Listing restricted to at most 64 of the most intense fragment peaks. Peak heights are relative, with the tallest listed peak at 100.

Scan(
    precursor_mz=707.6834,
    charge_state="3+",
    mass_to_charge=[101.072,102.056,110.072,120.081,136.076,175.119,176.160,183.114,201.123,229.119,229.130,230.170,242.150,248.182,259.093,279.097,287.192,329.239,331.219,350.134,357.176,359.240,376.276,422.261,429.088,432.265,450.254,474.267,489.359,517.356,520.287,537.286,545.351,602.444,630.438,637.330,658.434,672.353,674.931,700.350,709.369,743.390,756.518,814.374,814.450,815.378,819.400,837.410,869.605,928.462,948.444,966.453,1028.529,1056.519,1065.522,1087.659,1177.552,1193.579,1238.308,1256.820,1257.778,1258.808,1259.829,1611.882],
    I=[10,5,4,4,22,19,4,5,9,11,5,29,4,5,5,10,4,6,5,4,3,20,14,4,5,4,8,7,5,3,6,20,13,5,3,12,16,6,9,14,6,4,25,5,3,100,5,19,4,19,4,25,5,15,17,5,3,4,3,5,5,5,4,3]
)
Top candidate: [+229.1629]-GYSYDLQVEEAYDLAR
Est. probability: 99%
Alternative assignments: n/a
PTMs: a TMT 6/10/11-plex tag on the N-terminus; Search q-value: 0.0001; Organism: Rattus norvegicus; Measured neutral mass: 2120.028 Da; Stretches of unproven order: E10-A11, L14-A15
Matched peaks: 101.072 -> immonium Q; 102.056 -> immonium E; 136.076 -> immonium Y; 175.119 -> y1; 201.123 -> internal-DL-CO; 229.119 -> internal-DL; 229.130 -> y2-NH3; 230.170 -> tag ion; 242.150 -> internal-LQ; 259.093 -> internal-EE; 279.097 -> internal-YD; 287.192 -> b1; 350.134 -> internal-AYD; 357.176 -> internal-DLQ; 359.240 -> y3; 422.261 -> a2; 450.254 -> b2; 474.267 -> y4; 537.286 -> b3; 637.330 -> y5; 672.353 -> a4; 700.350 -> b4; 815.378 -> b5; 819.400 -> y7-H2O; 837.410 -> y7; 928.462 -> b6; 948.444 -> y8-H2O; 966.453 -> y8; 1028.529 -> a7; 1056.519 -> b7; 1065.522 -> y9; 1193.579 -> y10

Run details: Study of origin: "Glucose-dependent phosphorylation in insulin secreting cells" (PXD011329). The sample was sourced from Rattus norvegicus. The sample: strain: INS-1E; material: cell lysate; medium: Krebs-Ringer bicarbonate HEPES buffer; multiplexed conditions: high glucose 16.7 mM and low glucose 2.5 mM at 5, 30 and 60 min. Peptides were generated by digestion with trypsin. The instrument in this experiment was LTQ Orbitrap Elite.